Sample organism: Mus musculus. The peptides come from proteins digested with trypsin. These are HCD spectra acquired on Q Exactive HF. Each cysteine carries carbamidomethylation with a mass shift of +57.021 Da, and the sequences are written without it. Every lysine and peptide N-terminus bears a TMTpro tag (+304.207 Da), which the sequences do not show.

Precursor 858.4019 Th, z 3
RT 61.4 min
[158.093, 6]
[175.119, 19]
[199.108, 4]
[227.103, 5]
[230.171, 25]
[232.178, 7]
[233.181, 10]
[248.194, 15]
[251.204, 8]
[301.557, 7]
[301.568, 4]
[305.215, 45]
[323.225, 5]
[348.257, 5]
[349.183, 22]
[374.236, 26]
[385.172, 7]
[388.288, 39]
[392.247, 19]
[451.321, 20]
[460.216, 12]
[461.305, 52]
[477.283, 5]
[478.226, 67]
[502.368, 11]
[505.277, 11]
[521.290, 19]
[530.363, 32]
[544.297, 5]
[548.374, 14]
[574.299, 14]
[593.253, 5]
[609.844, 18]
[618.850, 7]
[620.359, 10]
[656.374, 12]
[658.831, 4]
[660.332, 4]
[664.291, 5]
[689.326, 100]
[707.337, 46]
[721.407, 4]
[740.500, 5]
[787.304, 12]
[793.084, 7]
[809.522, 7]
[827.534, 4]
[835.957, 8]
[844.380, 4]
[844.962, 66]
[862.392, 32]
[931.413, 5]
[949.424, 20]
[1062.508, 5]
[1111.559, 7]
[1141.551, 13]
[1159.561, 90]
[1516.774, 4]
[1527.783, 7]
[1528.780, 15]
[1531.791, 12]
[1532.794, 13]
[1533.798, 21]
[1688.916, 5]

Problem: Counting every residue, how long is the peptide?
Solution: 17 residues long.

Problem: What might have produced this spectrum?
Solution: S[+79.9663]MS[+79.9663]DPKPLSPTADESSR - 98%

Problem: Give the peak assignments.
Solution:
* 175.119 = y1
* 349.183 = y3
* 478.226 = y4
* 593.253 = y5
* 664.291 = y6
* 862.392 = y8
* 949.424 = y9
* 1062.508 = y10
* 1159.561 = y11
* 1688.916 = y13
* 844.962 = y13^2+
* 158.093 = y1-17
* 460.216 = y4-18
* 844.380 = y8-18
* 931.413 = y9-18
* 1141.551 = y11-18
* 835.957 = y13-18^2+
* 505.277 = b2-98
* 787.304 = b4-98
* 658.831 = b6-98^2+
* 385.172 = int(PTAD)
* 740.500 = int(PKPL)
* 827.534 = int(PKPLS)
* 305.215 = cleaved tag

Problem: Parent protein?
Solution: Protein piccolo (Pclo, Q9QYX7), residues 3608 to 3624.

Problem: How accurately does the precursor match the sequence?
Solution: We calculate m/z 858.3999, so the error is +2.3 ppm.

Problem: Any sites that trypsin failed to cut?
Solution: Zero missed sites.